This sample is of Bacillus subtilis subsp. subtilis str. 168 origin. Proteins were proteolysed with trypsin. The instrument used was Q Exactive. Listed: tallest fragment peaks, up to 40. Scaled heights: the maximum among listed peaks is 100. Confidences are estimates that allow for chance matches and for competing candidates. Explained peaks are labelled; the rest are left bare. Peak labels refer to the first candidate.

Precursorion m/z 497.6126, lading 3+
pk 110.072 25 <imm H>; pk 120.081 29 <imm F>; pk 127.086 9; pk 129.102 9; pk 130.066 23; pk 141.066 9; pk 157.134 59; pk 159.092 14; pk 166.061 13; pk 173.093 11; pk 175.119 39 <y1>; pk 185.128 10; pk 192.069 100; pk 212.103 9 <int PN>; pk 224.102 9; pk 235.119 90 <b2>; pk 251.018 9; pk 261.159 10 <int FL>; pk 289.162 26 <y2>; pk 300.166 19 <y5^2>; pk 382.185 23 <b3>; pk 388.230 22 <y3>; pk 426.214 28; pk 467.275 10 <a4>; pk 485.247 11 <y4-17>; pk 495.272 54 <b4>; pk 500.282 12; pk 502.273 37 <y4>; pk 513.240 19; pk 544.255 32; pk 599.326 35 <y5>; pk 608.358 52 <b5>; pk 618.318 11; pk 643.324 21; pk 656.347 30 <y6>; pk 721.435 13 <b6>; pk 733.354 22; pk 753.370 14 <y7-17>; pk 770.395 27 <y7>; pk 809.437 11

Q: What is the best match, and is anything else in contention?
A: PHFLILNGPNVNR (confidence 99%)

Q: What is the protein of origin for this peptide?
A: 3-dehydroquinate dehydratase (yqhS, P54517), residues 2 to 14.

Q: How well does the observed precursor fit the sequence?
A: The mass error is +0.4 ppm, as the calculated m/z is 497.6124.

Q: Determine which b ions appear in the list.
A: b2, b3, b4, b5 and b6.

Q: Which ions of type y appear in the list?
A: y1, y2, y3, y4, y5, y6 and y7.